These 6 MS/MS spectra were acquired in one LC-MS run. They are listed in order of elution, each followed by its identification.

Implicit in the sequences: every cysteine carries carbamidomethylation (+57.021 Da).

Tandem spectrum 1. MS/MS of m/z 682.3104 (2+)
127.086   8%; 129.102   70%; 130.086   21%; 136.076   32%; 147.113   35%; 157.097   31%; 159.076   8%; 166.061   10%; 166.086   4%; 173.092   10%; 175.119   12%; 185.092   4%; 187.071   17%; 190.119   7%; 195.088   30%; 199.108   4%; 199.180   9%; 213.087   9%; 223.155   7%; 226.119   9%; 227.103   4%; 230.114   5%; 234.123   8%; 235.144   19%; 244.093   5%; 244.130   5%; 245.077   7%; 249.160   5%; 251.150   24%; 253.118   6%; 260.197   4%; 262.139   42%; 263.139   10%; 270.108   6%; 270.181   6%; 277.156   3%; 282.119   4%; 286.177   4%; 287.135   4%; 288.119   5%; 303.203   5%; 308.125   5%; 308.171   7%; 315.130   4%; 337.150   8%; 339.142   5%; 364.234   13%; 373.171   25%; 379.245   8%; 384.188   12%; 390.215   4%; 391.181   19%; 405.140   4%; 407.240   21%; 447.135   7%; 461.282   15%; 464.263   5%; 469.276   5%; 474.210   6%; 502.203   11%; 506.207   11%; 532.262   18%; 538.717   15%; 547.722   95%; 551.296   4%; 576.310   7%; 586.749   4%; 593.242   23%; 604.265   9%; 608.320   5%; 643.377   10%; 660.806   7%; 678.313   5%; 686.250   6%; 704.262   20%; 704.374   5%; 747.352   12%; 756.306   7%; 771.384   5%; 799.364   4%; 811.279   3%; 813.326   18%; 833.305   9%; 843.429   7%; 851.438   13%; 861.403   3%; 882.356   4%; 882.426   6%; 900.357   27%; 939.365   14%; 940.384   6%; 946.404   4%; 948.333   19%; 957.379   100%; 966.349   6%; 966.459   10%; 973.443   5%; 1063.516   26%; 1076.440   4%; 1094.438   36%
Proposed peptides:
1. [Carbamyl]-IIHGSGYSDEDK - very strong, 99%
Precursor neutral mass: 1362.606 Da
Marked peaks: 957.379: y9, 547.722: y10^2, 129.102: a1, 262.139: y2, 1094.438: y10, 147.113: y1, 136.076: imm. Y, 157.097: b1, 195.088: int. HG, 900.357: y8, 373.171: y3-18, 251.150: int. IH, 593.242: y5, 407.240: b3, 130.086: y1-17, 391.181: y3, 813.326: y7, 538.717: y10-18^2, 939.365: y9-18, 506.207: y4, 604.265: y11^2, 379.245: a3, 245.077: int. DE, 447.135: int. SDED, 756.306: y6, 308.171: int. IHG, 223.155: int. IH-28, 270.181: b2, 244.130: y2-18, 464.263: b4, 339.142: int. HGSG, 771.384: b7, 308.125: int. SGY, 973.443: b9, 608.320: b6, 282.119: int. HGS, 551.296: b5

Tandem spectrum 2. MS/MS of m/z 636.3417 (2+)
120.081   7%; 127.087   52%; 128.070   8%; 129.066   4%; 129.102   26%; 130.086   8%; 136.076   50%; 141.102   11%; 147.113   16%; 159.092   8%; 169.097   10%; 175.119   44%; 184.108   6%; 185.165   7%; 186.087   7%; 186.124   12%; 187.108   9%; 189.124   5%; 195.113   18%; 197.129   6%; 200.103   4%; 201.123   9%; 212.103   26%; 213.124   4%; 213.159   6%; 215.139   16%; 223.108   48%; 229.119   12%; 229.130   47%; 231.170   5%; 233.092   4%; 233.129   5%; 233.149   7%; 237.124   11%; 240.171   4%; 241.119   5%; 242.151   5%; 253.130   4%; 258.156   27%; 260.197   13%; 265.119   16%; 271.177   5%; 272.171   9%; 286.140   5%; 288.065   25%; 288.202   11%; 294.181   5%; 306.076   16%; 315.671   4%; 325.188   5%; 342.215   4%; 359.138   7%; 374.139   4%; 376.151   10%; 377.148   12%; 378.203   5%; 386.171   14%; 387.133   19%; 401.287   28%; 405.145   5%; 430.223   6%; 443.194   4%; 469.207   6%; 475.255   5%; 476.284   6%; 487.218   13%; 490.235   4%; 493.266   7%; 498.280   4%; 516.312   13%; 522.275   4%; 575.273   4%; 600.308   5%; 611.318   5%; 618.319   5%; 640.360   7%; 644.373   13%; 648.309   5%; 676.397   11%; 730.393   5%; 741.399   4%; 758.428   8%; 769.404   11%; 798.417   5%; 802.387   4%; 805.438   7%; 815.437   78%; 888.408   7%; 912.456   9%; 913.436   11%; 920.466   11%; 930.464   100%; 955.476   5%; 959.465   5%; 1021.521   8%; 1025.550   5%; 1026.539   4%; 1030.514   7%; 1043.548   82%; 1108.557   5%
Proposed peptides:
1. [Carbamyl]-GKLDGNQDLIR - very strong, 99%
Precursor neutral mass: 1270.669 Da
Marked peaks: 930.464: y8, 1043.548: y9, 815.437: y7, 229.130: b2, 175.119: y1, 401.287: y3, 212.103: b2-17, 516.312: y4, 644.373: y5, 913.436: y8-17, 288.202: y2, 912.456: y8-18, 271.177: y2-17, 325.188: b3-17, 286.140: int. LDG, 798.417: y7-17, 522.275: y9^2, 342.215: b3

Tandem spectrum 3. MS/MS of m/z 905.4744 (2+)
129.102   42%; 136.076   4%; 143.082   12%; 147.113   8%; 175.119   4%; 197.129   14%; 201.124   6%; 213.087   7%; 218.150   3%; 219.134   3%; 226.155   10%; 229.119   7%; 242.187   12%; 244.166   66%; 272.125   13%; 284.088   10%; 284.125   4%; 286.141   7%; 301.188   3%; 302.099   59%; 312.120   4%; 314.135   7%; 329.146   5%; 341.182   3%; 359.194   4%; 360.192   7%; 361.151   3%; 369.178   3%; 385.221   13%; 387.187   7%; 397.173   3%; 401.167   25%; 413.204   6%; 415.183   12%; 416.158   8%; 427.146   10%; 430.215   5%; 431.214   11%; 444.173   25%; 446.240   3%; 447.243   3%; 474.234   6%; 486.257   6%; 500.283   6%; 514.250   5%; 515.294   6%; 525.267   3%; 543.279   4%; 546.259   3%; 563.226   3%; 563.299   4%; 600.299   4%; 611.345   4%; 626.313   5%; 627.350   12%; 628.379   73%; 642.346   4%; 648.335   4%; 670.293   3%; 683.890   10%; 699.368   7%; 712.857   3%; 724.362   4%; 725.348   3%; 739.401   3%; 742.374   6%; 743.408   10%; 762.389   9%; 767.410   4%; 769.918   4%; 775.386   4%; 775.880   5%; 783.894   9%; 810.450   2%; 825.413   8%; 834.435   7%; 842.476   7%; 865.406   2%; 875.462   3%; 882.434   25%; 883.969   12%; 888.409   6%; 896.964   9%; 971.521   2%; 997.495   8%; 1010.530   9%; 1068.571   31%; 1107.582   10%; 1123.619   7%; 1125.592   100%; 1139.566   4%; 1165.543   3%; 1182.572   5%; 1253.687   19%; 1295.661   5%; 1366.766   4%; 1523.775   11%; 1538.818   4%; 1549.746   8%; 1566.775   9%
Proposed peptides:
1. [Carbamyl]-VEGDLKGPEVDIRDPK - very strong, 99%
Precursor neutral mass: 1808.934 Da
Marked peaks: 1125.592: y10, 628.379: y5, 244.166: y2, 302.099: int. EGD, 129.102: y1-18, 1068.571: y9, 444.173: b4, 1253.687: y11, 385.221: int. DIR, 272.125: b2, 242.187: int. LK, 627.350: y11^2, 143.082: b1, 415.183: int. EGDL, 743.408: y6, 683.890: y12^2, 226.155: y2-18, 284.088: int. EGD-18, 1107.582: y10-18, 783.894: b14^2, 896.964: prec-17^2, 1566.775: b14, 147.113: y1, 1549.746: b14-17, 229.119: int. DL, 834.435: y15^2, 842.476: y7, 213.087: int. DP, 286.141: int. GDL, 515.294: y4, 201.124: int. DL-28, 742.374: b7, 1182.572: b11, 329.146: b3, 1295.661: b12, 1366.766: y12, 563.299: y10^2, 1538.818: y14, 648.335: b12^2, 769.918: y14^2, 359.194: y3, 724.362: b7-18, 284.125: int. GPE, 775.386: b14-17^2, 525.267: b10-18^2, 1165.543: b11-17, 341.182: y3-18, 725.348: b7-17, 971.521: y8

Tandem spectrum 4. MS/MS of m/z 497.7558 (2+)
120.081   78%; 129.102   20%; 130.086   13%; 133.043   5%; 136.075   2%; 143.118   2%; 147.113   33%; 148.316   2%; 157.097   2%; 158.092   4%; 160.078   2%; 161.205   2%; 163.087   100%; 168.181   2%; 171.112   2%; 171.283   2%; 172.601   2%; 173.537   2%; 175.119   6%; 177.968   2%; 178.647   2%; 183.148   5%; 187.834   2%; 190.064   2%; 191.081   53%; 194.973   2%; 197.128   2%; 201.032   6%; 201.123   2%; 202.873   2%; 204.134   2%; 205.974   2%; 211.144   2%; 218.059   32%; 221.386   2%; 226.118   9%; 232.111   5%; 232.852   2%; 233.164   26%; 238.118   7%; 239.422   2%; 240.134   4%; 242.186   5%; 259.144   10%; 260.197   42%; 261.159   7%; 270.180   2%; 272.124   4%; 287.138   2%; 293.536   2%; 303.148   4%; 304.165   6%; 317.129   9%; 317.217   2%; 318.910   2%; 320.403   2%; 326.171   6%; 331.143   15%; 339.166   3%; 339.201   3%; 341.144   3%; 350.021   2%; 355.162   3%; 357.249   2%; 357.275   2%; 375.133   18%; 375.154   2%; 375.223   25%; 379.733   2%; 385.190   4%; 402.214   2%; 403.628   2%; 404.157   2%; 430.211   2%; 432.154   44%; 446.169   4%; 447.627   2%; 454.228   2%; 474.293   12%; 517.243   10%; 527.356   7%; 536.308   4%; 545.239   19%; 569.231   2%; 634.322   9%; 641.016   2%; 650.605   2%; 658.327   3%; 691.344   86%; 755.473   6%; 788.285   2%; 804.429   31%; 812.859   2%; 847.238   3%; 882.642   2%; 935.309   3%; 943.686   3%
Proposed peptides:
1. [Carbamyl]-FLGCVDIK - very strong, 99%
Precursor neutral mass: 993.497 Da
Marked peaks: 163.087: a1, 691.344: y6, 120.081: imm. F, 191.081: b1, 432.154: int. GCVD, 260.197: y2, 147.113: y1, 218.059: int. GC, 804.429: y7, 375.223: y3, 129.102: y1-18, 375.133: int. CVD, 331.143: int. LGC, 130.086: y1-17, 474.293: y4, 317.129: int. GCV, 634.322: y5, 304.165: b2, 242.186: y2-18, 133.043: imm. C(cam), 190.064: int. GC-28, 143.118: int. LG-28, 430.211: int. LGCV, 171.112: int. LG

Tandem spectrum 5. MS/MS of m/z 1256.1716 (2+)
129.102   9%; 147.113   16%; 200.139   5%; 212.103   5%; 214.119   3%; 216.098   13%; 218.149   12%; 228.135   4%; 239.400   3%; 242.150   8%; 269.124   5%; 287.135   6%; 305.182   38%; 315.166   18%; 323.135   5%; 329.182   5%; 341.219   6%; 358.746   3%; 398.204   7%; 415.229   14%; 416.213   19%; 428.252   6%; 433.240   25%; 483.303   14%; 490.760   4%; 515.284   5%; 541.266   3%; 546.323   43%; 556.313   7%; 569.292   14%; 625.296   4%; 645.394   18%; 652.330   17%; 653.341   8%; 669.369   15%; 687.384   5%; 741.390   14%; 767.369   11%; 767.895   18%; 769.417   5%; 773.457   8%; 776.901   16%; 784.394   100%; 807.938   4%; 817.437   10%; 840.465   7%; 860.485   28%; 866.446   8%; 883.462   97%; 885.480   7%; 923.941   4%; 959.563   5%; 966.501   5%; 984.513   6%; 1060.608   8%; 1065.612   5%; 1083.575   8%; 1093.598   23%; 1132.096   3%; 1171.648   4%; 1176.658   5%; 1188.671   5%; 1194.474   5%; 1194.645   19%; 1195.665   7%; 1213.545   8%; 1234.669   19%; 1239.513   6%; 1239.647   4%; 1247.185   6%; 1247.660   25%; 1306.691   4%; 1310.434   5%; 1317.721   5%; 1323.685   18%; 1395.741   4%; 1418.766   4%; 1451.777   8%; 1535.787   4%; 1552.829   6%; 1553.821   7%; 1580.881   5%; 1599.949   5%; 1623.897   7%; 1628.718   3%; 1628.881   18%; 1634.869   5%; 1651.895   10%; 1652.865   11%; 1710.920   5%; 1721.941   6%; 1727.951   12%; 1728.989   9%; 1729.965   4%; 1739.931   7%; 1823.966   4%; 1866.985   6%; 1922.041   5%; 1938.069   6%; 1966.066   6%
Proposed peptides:
1. [Carbamyl]-VALRGEDVPLTEQTVSQVLQSAK - very strong, 99%
Precursor neutral mass: 2510.329 Da
Marked peaks: 784.394: b7, 883.462: b8, 546.323: y5, 305.182: y3, 860.485: y8, 433.240: y4, 1247.660: prec-17^2, 1093.598: b10, 416.213: y4-17, 1194.645: b11, 1628.881: y15, 1323.685: b12, 645.394: y6, 315.166: int. VSQ, 767.895: b14-18^2, 652.330: b6-17, 147.113: y1, 776.901: b14^2, 669.369: b6, 569.292: int. PLTEQ, 483.303: b4, 415.229: y4-18, 216.098: int. SQ, 1727.951: y16, 218.149: y2, 767.369: b7-17, 1651.895: b15, 817.437: b15-18^2, 129.102: y1-18, 242.150: int. LQ, 653.341: b12-18^2, 866.446: b8-17, 773.457: y7, 1060.608: y10, 1247.185: prec-18^2, 1866.985: b17, 341.219: int. QVL, 428.252: int. SQVL, 287.135: int. QSA, 1065.612: a10, 1710.920: y16-17, 329.182: int. QTV, 1176.658: b11-18, 1317.721: y12, 269.124: int. QSA-18, 1188.671: y11, 200.139: y2-18, 959.563: y9, 1634.869: b15-17, 1171.648: y11-17, 228.135: int. QV, 1418.766: y13, 1535.787: b14-17, 214.119: b2

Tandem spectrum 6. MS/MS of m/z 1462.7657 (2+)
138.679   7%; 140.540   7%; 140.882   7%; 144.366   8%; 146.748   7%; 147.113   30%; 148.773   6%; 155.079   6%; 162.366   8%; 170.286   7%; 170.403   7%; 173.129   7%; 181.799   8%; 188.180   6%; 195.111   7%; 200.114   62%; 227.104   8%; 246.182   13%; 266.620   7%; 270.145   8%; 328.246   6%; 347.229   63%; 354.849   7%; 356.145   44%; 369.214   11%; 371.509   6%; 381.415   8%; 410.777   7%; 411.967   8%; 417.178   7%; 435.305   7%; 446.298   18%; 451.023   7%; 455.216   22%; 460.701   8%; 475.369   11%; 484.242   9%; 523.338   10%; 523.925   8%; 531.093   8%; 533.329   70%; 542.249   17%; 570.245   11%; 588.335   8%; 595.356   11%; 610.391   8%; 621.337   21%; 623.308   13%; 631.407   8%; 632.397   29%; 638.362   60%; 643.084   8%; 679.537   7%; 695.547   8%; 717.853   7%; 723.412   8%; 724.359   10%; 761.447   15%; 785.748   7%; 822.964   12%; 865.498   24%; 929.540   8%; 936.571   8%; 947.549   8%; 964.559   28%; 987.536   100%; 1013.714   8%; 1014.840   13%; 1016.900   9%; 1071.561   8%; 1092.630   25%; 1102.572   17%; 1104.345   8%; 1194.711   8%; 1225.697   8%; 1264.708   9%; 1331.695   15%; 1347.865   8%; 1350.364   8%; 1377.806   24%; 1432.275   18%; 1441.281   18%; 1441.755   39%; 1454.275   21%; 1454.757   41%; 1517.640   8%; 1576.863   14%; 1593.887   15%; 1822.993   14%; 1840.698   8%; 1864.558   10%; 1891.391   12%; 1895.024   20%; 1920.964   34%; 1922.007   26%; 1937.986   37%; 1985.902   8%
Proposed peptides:
1. [Carbamyl]-RPLIDQVVQTALSETQDPEEVSVTVK - very strong, 99%
Precursor neutral mass: 2923.517 Da
Marked peaks: 987.536: y9, 533.329: y5, 347.229: y3, 200.114: b1, 638.362: b5, 356.145: int. PEE, 1937.986: b17, 1920.964: b17-17, 147.113: y1, 632.397: y6, 964.559: b8, 1092.630: b9, 865.498: b7, 1377.806: b12, 455.216: int. PEEV, 1454.275: prec-17^2, 621.337: b5-17, 446.298: y4, 1102.572: y10, 542.249: int. PEEVS, 761.447: y7, 1593.887: b14, 1331.695: y12, 1576.863: b14-17, 1822.993: b16, 246.182: y2, 523.338: b4, 1264.708: b11, 947.549: b8-17, 1071.561: y20-17^2, 227.104: int. PE, 936.571: a8

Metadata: Source species: Homo sapiens. Conditions of this sample: clinical group: histologically normal; time: adult; material: monocytes; extract: basic reversed-phase peptide fractionation; method: basic reversed-phase fractionation, LTQ Orbitrap Elite; fraction: 24. Proteolytic enzyme: trypsin. Method used for fragmentation: HCD.